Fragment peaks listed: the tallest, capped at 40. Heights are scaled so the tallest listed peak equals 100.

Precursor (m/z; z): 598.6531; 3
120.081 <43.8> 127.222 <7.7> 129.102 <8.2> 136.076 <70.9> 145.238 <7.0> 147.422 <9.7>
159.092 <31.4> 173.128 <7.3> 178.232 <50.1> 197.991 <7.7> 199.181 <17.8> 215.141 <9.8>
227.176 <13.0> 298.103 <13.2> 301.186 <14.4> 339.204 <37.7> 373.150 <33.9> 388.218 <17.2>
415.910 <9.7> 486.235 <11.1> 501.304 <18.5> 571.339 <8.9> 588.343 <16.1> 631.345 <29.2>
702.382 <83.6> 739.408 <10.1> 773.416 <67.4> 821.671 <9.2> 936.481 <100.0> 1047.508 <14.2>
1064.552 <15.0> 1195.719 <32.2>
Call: LLEQFVQYANSLSGPK
P(correct): 99%
Other possibilities: none in contention
Elemental formula: C82H128N20O25 | Error: +0.8 ppm | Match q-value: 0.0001 | Source protein: Uncharacterized protein LOC113492040 (LOC113492040, A0A7E5VA15) | Position in protein: 86-101 | Precursor neutral mass: 1792.937 Da | Residues whose order the peaks leave open: E3-F5, G14-K16
Fragment ions: 936.481 (y9), 702.382 (y7), 136.076 (imm. Y), 773.416 (y8), 120.081 (imm. F), 631.345 (b5), 501.304 (y5), 199.181 (a2), 388.218 (y4), 588.343 (y6), 1064.552 (y10), 301.186 (y3), 1047.508 (y10-17), 227.176 (b2), 129.102 (y1-18)

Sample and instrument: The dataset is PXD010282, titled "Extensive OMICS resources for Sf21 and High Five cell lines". The study's record names Spodoptera frugiperda and Trichoplusia ni. Recorded for this sample: strain: High Five; material: cells; extract: tryptic peptides, high pH reversed-phase prefractionated; method: MaxQuant Andromeda peak list, HCD FTMS. Digested with trypsin. Where isotope peaks gave a fragment's charge, it was converted to its singly charged m/z.